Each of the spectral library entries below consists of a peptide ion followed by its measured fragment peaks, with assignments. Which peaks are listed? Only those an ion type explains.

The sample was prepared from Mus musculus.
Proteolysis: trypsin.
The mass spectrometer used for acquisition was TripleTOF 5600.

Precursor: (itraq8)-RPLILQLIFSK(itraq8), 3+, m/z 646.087
- 1138.755 ... 38% b7
- 1025.667 ... 51% b6
- 997.668 ... 16% a6
- 897.621 ... 30% b5
- 798.504 ... 16% y4
- 784.524 ... 21% b4
- 685.410 ... 60% y3
- 643.456 ... 29% a3
- 538.346 ... 42% y2
- 513.341 ... 100% b6^2+
- 451.310 ... 58% y1
- 449.313 ... 39% b5^2+
- 392.764 ... 16% b4^2+
- 305.210 ... 42% cleaved tag
Assignment confidence: high, 99%

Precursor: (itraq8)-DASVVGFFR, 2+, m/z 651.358
- 1301.712 ... 100% prec
- 882.473 ... 37% y8
- 833.474 ... 6% b6
- 811.451 ... 4% y7
- 758.442 ... 3% b5-H2O
- 724.409 ... 3% y6
- 677.364 ... 6% b4
- 659.368 ... 3% b4-H2O
- 625.343 ... 7% y5
- 608.317 ... 3% y5-NH3
- 578.316 ... 7% b3
- 560.290 ... 3% b3-H2O
- 526.270 ... 5% y4
- 491.281 ... 4% b2
- 420.232 ... 24% b1
- 305.212 ... 2% cleaved tag
- 305.162 ... 8% y2-NH3
- 175.119 ... 12% y1
- 158.092 ... 4% y1-NH3
Assignment confidence: high, 99%

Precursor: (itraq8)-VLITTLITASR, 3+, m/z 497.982
- 862.508 ... 13% y8
- 814.530 ... 10% b5-H2O
- 761.446 ... 14% y7
- 713.494 ... 10% b4-H2O
- 660.408 ... 22% y6
- 630.457 ... 12% b3
- 547.318 ... 59% y5
- 517.364 ... 100% b2
- 489.371 ... 6% a2
- 434.236 ... 53% y4
- 417.207 ... 7% y4-NH3
- 404.276 ... 94% b1
- 376.286 ... 13% a1
- 333.189 ... 10% y3
- 316.161 ... 8% y3-NH3
- 305.211 ... 26% cleaved tag
- 227.173 ... 7% int(LI)
- 215.138 ... 19% int(IT)
- 199.181 ... 8% int(LI-CO)
- 197.127 ... 8% int(IT-H2O)
- 187.144 ... 20% int(IT-CO)
- 175.118 ... 30% y1
- 158.090 ... 15% y1-NH3
Assignment confidence: high, 99%

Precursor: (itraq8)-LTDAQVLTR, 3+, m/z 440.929
- 833.482 ... 12% b5
- 802.451 ... 13% y7
- 785.417 ... 10% y7-NH3
- 705.410 ... 13% b4
- 687.413 ... 33% y6
- 670.387 ... 11% y6-NH3
- 634.373 ... 96% b3
- 616.383 ... 31% y5
- 616.361 ... 18% b3-H2O
- 599.349 ... 35% y5-NH3
- 519.341 ... 12% b2
- 501.330 ... 20% b2-H2O
- 488.317 ... 71% y4
- 418.295 ... 76% b1
- 390.300 ... 16% a1
- 389.253 ... 76% y3
- 372.227 ... 14% y3-NH3
- 305.211 ... 45% cleaved tag
- 276.165 ... 28% y2
- 259.142 ... 33% y2-NH3
- 217.083 ... 25% int(TD)
- 200.102 ... 17% int(AQ)
- 175.119 ... 100% y1
- 158.094 ... 46% y1-NH3
- 112.088 ... 11% imm(R-NH3)
Assignment confidence: high, 99%

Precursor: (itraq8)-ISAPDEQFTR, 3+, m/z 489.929
- 892.420 ... 13% y7
- 795.362 ... 86% y6
- 778.344 ... 14% y6-NH3
- 680.331 ... 60% y5
- 663.305 ... 11% y5-NH3
- 662.319 ... 27% y5-H2O
- 558.356 ... 24% b3-H2O
- 551.295 ... 33% y4
- 548.367 ... 12% a3
- 534.261 ... 17% y4-NH3
- 505.330 ... 53% b2
- 487.314 ... 100% b2-H2O
- 423.230 ... 17% y3
- 418.295 ... 69% b1
- 342.130 ... 24% int(PDE)
- 305.210 ... 90% cleaved tag
- 276.166 ... 19% y2
- 259.137 ... 14% y2-NH3
- 175.119 ... 78% y1
- 158.089 ... 39% y1-NH3
Assignment confidence: high, 99%